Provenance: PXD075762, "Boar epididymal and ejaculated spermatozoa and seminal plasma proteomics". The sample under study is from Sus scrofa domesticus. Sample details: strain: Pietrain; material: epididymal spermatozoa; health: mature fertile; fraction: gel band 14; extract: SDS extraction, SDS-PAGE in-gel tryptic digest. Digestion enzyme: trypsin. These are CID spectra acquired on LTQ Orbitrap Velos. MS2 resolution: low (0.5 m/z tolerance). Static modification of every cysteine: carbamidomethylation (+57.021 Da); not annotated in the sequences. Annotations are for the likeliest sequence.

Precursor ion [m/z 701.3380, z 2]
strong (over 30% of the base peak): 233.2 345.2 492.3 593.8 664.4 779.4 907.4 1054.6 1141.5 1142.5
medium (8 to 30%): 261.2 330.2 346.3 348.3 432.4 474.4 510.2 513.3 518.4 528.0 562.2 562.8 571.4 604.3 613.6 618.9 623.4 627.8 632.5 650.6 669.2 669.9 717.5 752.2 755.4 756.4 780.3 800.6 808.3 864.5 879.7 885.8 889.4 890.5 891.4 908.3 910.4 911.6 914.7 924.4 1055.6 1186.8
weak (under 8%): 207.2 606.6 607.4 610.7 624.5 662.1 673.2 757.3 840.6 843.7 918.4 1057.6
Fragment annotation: 345.2 -> y3, 492.3 -> y4, 664.4 -> y6, 779.4 -> y7, 907.4 -> y8, 1054.6 -> y9, 528.0 -> y9^2, 1141.5 -> y10, 571.4 -> y10^2, 627.8 -> y11^2, 261.2 -> b2, 348.3 -> b3, 623.4 -> b5, 910.4 -> b8, 1057.6 -> b9, 889.4 -> y8-18, 330.2 -> b3-18, 233.2 -> a2, 780.3 -> y7 iso1, 908.3 -> y8 iso1, 1055.6 -> y9 iso1, 1142.5 -> y10 iso1
Possible peptides:
#1 FLSFQDGDFPTK (0.99)
Elemental formula: C66H92N14O20; Mass error: +0.2 ppm; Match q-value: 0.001; Precursor neutral mass: 1400.661 Da; Residues the ladder does not order: G7-D8, P10-K12